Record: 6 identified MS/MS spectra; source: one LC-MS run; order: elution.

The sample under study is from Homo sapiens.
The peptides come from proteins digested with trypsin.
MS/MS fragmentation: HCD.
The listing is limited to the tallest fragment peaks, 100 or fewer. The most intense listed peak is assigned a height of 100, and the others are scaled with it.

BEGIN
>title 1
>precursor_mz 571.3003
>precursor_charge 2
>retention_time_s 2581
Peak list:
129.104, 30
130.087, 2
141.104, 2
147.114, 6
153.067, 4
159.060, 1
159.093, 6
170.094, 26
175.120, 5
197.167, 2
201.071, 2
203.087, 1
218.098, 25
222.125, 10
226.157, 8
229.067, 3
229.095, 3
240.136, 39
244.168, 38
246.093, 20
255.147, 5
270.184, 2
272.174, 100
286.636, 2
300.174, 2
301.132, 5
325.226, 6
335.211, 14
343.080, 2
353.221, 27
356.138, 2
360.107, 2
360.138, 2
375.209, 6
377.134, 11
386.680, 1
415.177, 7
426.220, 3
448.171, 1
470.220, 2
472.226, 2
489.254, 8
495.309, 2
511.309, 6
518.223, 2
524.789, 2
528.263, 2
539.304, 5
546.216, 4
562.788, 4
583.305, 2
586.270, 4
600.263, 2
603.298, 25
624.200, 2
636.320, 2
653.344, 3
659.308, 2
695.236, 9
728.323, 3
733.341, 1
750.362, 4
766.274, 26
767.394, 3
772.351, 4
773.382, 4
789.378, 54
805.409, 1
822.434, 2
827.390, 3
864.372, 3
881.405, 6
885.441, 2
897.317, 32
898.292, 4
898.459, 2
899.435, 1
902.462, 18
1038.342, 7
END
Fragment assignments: 789.378 -> y6 | 240.136 -> b2 | 244.168 -> y2 | 129.104 -> y1-H2O | 353.221 -> b3 | 603.298 -> y5 | 218.098 -> int. NM-CO | 246.093 -> int. NM | 902.462 -> y7 | 335.211 -> b3-H2O | 222.125 -> b2-H2O | 489.254 -> y4 | 226.157 -> y2-H2O | 415.177 -> int. WNN | 375.209 -> y3 | 511.309 -> a4 | 881.405 -> b7-NH3 | 325.226 -> a3 | 147.114 -> y1 | 159.093 -> imm(W) | 539.304 -> b4 | 301.132 -> int. WN | 562.788 -> precursor-NH3^2 | 750.362 -> b6-NH3 | 772.351 -> y6-NH3 | 586.270 -> y5-NH3 | 546.216 -> int. WNNM | 229.095 -> int. NN | 767.394 -> b6 | 653.344 -> b5 | 300.174 -> int. IW | 130.087 -> y1-NH3 | 528.263 -> int. IWNN | 360.138 -> int. NNM | 472.226 -> y4-NH3 | 636.320 -> b5-NH3 | 885.441 -> y7-NH3 | 386.680 -> y6-NH3^2
Call: (pyro)-QKIWNNMPK (confidence 0.99)

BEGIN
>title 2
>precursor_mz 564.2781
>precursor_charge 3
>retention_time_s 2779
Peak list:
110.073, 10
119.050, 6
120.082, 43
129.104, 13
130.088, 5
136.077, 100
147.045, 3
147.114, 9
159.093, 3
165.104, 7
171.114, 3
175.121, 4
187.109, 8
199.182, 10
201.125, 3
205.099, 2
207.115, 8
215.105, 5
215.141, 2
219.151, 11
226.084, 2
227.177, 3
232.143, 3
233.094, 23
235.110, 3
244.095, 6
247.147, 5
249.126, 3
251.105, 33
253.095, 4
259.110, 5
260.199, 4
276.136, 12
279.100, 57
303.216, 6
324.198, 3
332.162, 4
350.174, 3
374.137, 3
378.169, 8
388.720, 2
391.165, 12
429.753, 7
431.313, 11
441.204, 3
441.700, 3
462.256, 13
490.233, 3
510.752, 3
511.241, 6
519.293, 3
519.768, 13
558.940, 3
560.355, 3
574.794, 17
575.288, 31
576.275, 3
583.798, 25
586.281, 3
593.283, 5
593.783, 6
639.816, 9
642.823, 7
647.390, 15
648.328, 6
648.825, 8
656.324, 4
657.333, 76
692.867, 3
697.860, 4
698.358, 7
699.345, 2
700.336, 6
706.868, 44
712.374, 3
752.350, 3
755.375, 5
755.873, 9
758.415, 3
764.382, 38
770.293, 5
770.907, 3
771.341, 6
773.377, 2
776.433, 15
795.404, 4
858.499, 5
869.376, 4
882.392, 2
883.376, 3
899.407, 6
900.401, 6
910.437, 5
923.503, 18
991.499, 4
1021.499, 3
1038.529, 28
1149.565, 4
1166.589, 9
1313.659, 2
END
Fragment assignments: 136.077 -> imm(Y) | 657.333 -> y10^2 | 279.100 -> b2 | 706.868 -> y11^2 | 120.082 -> imm(F) | 764.382 -> y12^2 | 251.105 -> a2 | 575.288 -> y9-NH3^2 | 1038.529 -> y8 | 583.798 -> y9^2 | 923.503 -> y7 | 574.794 -> y9-H2O^2 | 776.433 -> y6 | 647.390 -> y5 | 129.104 -> y1-H2O | 462.256 -> y7^2 | 519.768 -> y8^2 | 276.136 -> int. FQ | 391.165 -> int. FQD | 219.151 -> int. VF-CO | 431.313 -> y3 | 147.114 -> y1 | 1166.589 -> y9 | 755.873 -> y12-NH3^2 | 648.825 -> y10-NH3^2 | 378.169 -> b3 | 187.109 -> int. DV-CO | 698.358 -> y11-NH3^2 | 303.216 -> y2 | 648.328 -> y10-H2O^2 | 244.095 -> int. QD | 247.147 -> int. VF | 215.105 -> int. DV | 130.088 -> y1-NH3 | 755.375 -> y12-H2O^2 | 697.860 -> y11-H2O^2 | 1149.565 -> y9-NH3 | 560.355 -> y4 | 350.174 -> a3 | 758.415 -> y6-H2O | 1021.499 -> y8-NH3 | 324.198 -> y5^2 | 490.233 -> int. DVFQ | 388.720 -> y6^2 | 1313.659 -> y10
Call: YDVFQDFESEKRK (confidence 0.99)

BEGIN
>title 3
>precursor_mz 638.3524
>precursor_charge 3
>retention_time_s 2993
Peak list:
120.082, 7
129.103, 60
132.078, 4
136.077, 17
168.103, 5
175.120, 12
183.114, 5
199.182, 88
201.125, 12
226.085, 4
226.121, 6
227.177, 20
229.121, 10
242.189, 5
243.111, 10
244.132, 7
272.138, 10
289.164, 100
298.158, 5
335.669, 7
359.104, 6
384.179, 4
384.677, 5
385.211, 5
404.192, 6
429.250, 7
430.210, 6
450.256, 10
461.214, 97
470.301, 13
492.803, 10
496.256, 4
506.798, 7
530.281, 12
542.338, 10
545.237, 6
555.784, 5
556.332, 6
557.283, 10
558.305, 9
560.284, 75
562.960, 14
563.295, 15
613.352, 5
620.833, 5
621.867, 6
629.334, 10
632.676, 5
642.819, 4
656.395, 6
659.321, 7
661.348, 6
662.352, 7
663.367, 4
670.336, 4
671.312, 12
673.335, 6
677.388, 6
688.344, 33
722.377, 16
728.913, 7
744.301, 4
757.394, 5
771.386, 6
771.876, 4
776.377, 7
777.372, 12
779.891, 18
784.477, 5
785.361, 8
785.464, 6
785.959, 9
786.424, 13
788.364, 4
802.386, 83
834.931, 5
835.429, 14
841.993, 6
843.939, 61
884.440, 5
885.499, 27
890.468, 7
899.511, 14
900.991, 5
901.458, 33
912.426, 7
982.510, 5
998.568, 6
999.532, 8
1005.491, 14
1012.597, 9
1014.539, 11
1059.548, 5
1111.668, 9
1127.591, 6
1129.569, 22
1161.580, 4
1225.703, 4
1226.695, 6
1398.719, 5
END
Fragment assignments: 289.164 -> y2 | 461.214 -> y4 | 199.182 -> a2 | 802.386 -> y7 | 560.284 -> y5 | 843.939 -> y14^2 | 688.344 -> y6 | 901.458 -> y8 | 1129.569 -> y10 | 227.177 -> b2 | 779.891 -> y13^2 | 722.377 -> y12^2 | 563.295 -> y14^3 13C | 835.429 -> y14-NH3^2 | 899.511 -> b7 | 562.960 -> y14^3 | 470.301 -> b4 | 671.312 -> y6-NH3 | 201.125 -> int. DI-CO | 175.120 -> y1 | 1014.539 -> y9 | 243.111 -> int. NQ | 272.138 -> y2-NH3 | 629.334 -> y11^2 | 450.256 -> b7^2 | 229.121 -> int. DI | 558.305 -> int. KDWK | 1012.597 -> b8 | 1111.668 -> b9 | 785.361 -> y7-NH3 | 335.669 -> y6-H2O^2 | 244.132 -> int. KD | 506.798 -> b8^2 | 430.210 -> int. KDW | 677.388 -> b11^2 | 545.237 -> int. DWKD | 404.192 -> y3 | 556.332 -> b9^2 | 632.676 -> precursor-NH3^3 | 784.477 -> b6 | 242.189 -> int. IK | 613.352 -> b10^2 | 834.931 -> y14-H2O^2 | 1225.703 -> b10 | 670.336 -> y6-H2O
Call: LIKDWKDIVNQVGDNR (confidence 0.99)

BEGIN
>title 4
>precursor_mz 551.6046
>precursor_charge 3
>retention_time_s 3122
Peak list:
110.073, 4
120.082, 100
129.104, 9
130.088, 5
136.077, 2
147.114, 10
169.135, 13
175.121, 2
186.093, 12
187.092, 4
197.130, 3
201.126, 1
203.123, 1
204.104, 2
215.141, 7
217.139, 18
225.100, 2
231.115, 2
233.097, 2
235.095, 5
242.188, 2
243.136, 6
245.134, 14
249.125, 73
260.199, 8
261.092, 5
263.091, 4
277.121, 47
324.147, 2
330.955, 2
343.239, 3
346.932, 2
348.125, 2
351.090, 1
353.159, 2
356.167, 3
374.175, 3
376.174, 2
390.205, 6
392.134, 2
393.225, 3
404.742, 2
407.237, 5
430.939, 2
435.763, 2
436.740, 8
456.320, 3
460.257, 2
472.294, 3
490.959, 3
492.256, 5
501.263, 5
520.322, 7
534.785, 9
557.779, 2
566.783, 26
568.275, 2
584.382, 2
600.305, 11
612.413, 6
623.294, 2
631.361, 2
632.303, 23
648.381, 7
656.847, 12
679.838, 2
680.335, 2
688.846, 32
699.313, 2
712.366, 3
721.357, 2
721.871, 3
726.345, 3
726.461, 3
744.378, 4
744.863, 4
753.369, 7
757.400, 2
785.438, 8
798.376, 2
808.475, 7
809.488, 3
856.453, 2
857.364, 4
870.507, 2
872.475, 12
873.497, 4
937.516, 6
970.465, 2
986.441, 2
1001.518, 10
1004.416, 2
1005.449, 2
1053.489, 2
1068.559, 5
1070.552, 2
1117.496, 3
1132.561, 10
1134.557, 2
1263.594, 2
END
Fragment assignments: 120.082 -> imm(F) | 249.125 -> a2 | 277.121 -> b2 | 688.846 -> y11^2 | 566.783 -> y9^2 | 632.303 -> y10^2 | 217.139 -> int. LM-CO | 245.134 -> int. LM | 656.847 -> y11-CH4SO^2 | 872.475 -> y7 | 600.305 -> y10-CH4SO^2 | 147.114 -> y1 | 1132.561 -> y9 | 1001.518 -> y8 | 534.785 -> y9-CH4SO^2 | 129.104 -> y1-H2O | 785.438 -> y6 | 260.199 -> y2 | 436.740 -> y7^2 | 648.381 -> y5 | 753.369 -> y12^2 | 808.475 -> y7-CH4SO | 215.141 -> int. EL-CO | 520.322 -> y4 | 243.136 -> int. EL | 390.205 -> b3 | 937.516 -> y8-CH4SO | 492.256 -> y8-H2O^2 | 130.088 -> y1-NH3 | 407.237 -> y3 | 1068.559 -> y9-CH4SO | 501.263 -> y8^2 | 235.095 -> int. MM-CO | 261.092 -> int. ME | 263.091 -> int. MM | 110.073 -> imm(H) | 356.167 -> int. ELM-H2O | 374.175 -> int. ELM | 456.320 -> y4-CH4SO | 393.225 -> y6^2 | 343.239 -> y3-CH4SO | 584.382 -> y5-CH4SO | 225.100 -> int. SH | 392.134 -> int. MME | 233.097 -> int. ME-CO | 623.294 -> y10-H2O^2 | 680.335 -> y11-NH3^2 | 404.742 -> y7-CH4SO^2 | 376.174 -> int. LMM | 1263.594 -> y10 | 557.779 -> y9-H2O^2 | 679.838 -> y11-H2O^2 | 242.188 -> y2-H2O | 348.125 -> int. MES | 353.159 -> int. SHQ
Call: FELMMESHQLM(ox)IK (confidence 0.99)

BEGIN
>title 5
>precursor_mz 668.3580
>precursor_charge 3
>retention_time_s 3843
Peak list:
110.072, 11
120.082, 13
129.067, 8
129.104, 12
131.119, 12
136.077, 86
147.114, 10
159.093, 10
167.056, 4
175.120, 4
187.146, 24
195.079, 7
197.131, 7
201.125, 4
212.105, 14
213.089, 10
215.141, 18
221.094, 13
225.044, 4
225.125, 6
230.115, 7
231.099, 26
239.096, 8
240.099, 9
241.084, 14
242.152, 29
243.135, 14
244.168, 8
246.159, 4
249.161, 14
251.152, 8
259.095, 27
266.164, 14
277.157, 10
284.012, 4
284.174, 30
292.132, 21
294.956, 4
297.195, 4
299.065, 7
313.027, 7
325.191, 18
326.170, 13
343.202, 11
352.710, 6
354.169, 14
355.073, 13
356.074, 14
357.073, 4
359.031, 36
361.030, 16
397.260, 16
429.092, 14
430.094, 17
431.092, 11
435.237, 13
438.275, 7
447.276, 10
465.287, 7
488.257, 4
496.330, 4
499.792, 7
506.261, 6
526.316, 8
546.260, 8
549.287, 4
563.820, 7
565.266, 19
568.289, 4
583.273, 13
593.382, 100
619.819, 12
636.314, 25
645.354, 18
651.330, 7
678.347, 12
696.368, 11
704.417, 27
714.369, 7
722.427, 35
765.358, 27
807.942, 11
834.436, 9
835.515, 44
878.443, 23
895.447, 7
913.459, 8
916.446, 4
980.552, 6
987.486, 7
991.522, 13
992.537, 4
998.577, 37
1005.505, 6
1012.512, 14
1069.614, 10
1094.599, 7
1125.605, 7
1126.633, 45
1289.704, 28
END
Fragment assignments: 593.382 -> y5 | 136.077 -> imm(Y) | 1126.633 -> y10 | 835.515 -> y7 | 998.577 -> y8 | 722.427 -> y6 | 284.174 -> y2 | 242.152 -> int. LQ | 1289.704 -> y11 | 259.095 -> b2 | 704.417 -> y6-H2O | 231.099 -> a2 | 187.146 -> int. TI-CO | 292.132 -> int. YGA | 215.141 -> int. TI | 325.191 -> int. LQT-H2O | 645.354 -> y11^2 | 397.260 -> y3 | 354.169 -> b3-H2O | 241.084 -> b2-H2O | 266.164 -> y2-H2O | 249.161 -> int. IY-CO | 212.105 -> int. QT-H2O | 243.135 -> int. Q(deam)L | 221.094 -> int. YG | 583.273 -> b5-H2O | 129.104 -> y1-H2O | 110.072 -> imm(H) | 696.368 -> b6-H2O | 807.942 -> y14-NH3^2 | 343.202 -> int. LQT | 447.276 -> int. PVLH | 147.114 -> y1 | 1069.614 -> y9 | 277.157 -> int. IY | 251.152 -> int. LH | 129.067 -> int. GA | 197.131 -> int. PV | 563.820 -> y10^2 | 987.486 -> b9-H2O | 714.369 -> b6 | 230.115 -> int. QT | 499.792 -> y8^2 | 1005.505 -> b9 | 352.710 -> y6-H2O^2 | 297.195 -> y5^2 | 916.446 -> b8-H2O | 496.330 -> y4
Call: EQ(deam)LQTIYGAYLEPVLHK (confidence 0.98)

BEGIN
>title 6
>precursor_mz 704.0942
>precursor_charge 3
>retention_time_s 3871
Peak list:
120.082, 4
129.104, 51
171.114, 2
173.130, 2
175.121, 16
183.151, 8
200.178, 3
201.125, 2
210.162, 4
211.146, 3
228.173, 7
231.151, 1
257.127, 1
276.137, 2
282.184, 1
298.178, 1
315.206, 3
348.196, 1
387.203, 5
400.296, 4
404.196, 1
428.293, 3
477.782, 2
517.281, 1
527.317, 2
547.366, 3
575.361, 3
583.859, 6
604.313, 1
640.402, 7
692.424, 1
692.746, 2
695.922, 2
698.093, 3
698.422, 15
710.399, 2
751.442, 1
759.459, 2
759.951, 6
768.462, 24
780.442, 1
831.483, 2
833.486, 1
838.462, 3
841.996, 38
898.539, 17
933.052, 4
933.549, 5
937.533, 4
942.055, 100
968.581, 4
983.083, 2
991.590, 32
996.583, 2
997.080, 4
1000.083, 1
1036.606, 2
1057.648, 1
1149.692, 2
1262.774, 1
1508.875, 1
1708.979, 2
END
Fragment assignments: 942.055 -> y16^2 | 841.996 -> y14^2 | 991.590 -> y17^2 | 768.462 -> y13^2 | 898.539 -> y15^2 | 175.121 -> y1 | 698.422 -> precursor-NH3^3 | 640.402 -> y11^2 | 228.173 -> b2 | 759.951 -> y13-NH3^2 | 583.859 -> y10^2 | 933.549 -> y16-NH3^2 | 387.203 -> y3 | 968.581 -> b17^2 | 400.296 -> a4 | 210.162 -> b2-H2O | 933.052 -> y16-H2O^2 | 937.533 -> y8-NH3 | 120.082 -> imm(F) | 698.093 -> precursor-H2O^3 | 428.293 -> b4 | 838.462 -> y7-NH3 | 211.146 -> b2-NH3 | 200.178 -> a2 | 575.361 -> b5 | 315.206 -> b3 | 547.366 -> a5 | 1149.692 -> y10-NH3 | 276.137 -> int. FQ | 759.459 -> y13-H2O^2 | 173.130 -> int. SL-CO | 201.125 -> int. SL | 527.317 -> y9^2 | 1036.606 -> y9-NH3 | 710.399 -> y6-NH3 | 983.083 -> y17-NH3^2 | 831.483 -> b7 | 477.782 -> y8^2 | 695.922 -> y12-NH3^2 | 404.196 -> int. FQQ | 692.424 -> b12^2 | 348.196 -> int. SLF | 298.178 -> b3-NH3 | 833.486 -> y14-NH3^2 | 1057.648 -> b9 | 517.281 -> int. LFQQ | 1262.774 -> y11-NH3 | 257.127 -> int. QQ
Call: KVSLFQQILVVQALRPDR (confidence 0.99)